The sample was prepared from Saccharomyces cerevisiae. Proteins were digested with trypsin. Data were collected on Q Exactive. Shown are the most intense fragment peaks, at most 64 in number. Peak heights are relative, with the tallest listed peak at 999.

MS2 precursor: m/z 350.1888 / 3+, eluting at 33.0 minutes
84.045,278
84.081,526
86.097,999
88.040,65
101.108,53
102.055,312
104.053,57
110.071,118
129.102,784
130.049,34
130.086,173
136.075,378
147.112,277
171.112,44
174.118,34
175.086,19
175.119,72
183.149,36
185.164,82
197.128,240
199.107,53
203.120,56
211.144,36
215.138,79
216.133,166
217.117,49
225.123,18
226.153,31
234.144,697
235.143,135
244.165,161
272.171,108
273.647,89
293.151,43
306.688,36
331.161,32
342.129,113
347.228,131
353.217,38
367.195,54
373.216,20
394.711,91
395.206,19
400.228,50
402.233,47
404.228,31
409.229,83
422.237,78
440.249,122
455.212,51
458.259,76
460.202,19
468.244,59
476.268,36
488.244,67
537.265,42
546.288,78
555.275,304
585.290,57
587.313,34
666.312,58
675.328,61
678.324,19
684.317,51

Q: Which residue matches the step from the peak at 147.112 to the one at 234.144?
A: A difference of 87.032 is observed; it matches serine (S), residue mass 87.032.

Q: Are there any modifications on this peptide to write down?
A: None.

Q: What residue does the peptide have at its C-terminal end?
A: It is lysine (K).

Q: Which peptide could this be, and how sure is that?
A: ELKSDEISK [0.99]

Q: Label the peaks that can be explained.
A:
86.097 → immonium L/I
129.102 → y1-H2O
234.144 → y2
84.081 → immonium K-NH3
102.055 → a1
555.275 → b5-H2O
84.045 → immonium E-H2O
147.112 → y1
130.086 → y1-NH3
216.133 → y2-H2O
347.228 → y3
440.249 → b4-H2O
394.711 → y7-H2O++
215.138 → a2
458.259 → b4
88.040 → immonium D
101.108 → immonium K
684.317 → b6-H2O
217.117 → y2-NH3
353.217 → b3-H2O
476.268 → y4
174.118 → y3++
331.161 → internal KSD
678.324 → y6
460.202 → internal KSDE
395.206 → y7-NH3++
225.123 → b2-H2O

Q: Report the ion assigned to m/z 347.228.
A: Ion: y3. m/z: 347.228. Corresponds to the last 3 residues (ISK), charge 1+.

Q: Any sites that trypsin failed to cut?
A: No cut occurred after K3, so the count is 1.

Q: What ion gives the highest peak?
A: Peak at m/z 86.097, assigned immonium L/I: the immonium ion of leucine or isoleucine.

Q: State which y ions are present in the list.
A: y1, y2, y3, y4 and y6.